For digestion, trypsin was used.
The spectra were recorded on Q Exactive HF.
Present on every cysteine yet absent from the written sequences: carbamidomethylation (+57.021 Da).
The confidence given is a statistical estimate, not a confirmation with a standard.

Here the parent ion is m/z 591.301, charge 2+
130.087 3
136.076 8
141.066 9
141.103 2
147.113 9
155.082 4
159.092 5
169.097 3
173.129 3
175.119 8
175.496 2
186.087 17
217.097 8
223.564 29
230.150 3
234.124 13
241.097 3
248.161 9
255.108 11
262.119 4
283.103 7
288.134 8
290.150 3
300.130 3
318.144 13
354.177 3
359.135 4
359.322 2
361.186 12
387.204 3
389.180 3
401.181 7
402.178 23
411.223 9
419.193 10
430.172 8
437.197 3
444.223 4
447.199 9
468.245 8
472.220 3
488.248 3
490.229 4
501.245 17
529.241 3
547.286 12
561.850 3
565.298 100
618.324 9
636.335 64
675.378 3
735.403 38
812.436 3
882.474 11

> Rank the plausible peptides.
GGANFVAPGYTK
Match confidence: high, 99%
Alternative assignments: nothing close

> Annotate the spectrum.
y1-NH3 at 130.087, Imm-Y at 136.076, int(AP-CO) at 141.103, y1 at 147.113, int(PG) at 155.082, int(AP) at 169.097, b3 at 186.087, y2-H2O at 230.150, int(NF-CO) at 234.124, y2 at 248.161, int(NF) at 262.119, b4-NH3 at 283.103, b4 at 300.130, int(PGY) at 318.144, int(NFV) at 361.186, int(APGY) at 389.180, y3 at 411.223, int(PGYT) at 419.193, b5-NH3 at 430.172, b5 at 447.199, y4 at 468.245, b6-NH3 at 529.241, y5-H2O at 547.286, y5 at 565.298, y6-H2O at 618.324, y6 at 636.335, y7 at 735.403, y8 at 882.474

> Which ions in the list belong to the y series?
y1, y2, y3, y4, y5, y6, y7 and y8.

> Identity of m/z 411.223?
m/z 411.223 is identified as y3, representing the last 3 residues (YTK), charge 1+.

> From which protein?
Aquaporin PIP-type 7a (KK1_020055, A0A151U969), residues 167 to 178 (not unique: other genes encoding it, 1).

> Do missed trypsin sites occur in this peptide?
There are none.